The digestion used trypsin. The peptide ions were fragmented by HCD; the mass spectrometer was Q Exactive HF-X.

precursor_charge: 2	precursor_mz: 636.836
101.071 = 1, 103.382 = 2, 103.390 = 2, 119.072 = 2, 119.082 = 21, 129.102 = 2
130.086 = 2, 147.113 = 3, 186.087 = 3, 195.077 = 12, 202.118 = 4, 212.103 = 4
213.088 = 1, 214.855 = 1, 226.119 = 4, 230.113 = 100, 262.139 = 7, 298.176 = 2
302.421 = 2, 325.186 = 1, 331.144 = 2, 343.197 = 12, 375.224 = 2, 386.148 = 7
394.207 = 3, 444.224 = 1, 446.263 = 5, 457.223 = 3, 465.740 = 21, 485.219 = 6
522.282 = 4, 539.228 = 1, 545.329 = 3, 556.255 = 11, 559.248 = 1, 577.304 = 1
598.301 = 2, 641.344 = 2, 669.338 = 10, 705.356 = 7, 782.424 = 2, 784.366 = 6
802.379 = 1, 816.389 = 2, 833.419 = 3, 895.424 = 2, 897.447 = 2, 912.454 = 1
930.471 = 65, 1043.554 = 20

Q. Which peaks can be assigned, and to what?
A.
147.113: y1 +K
262.139: y2 +D
375.224: y3 +I
446.263: y4 +A
545.329: y5 +V
705.356: y6 +C[+57.0215]
833.419: y7 +Q
930.471: y8 +P
465.740: y8^2+
1043.554: y9 +L
522.282: y9^2+
230.113: b2 +TQ
343.197: b3 +L
129.102: y1-H2O
130.086: y1-NH3
816.389: y7-NH3
912.454: y8-H2O
457.223: y8-NH3^2+
577.304: y10-H2O^2+
212.103: b2-H2O
213.088: b2-NH3
325.186: b3-H2O
202.118: a2
226.119: int PQ
331.144: int C[+57.0215]VA
386.148: int PQC[+57.0215]
444.224: int C[+57.0215]VAI
485.219: int PQC[+57.0215]V
556.255: int PQC[+57.0215]VA
669.338: int PQC[+57.0215]VAI
101.071: imm Q

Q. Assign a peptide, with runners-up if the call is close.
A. TQLPQC[+57.0215]VAIDK
Match probability: 0.99
Other possibilities: none in contention

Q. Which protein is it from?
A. Complement factor H (CFH, P08603), residues 739 to 749.

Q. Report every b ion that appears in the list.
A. b2 and b3.

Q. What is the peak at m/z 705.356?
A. The ion y6 gives the peak at m/z 705.356; it corresponds to the last 6 residues (CVAIDK), charge 1+.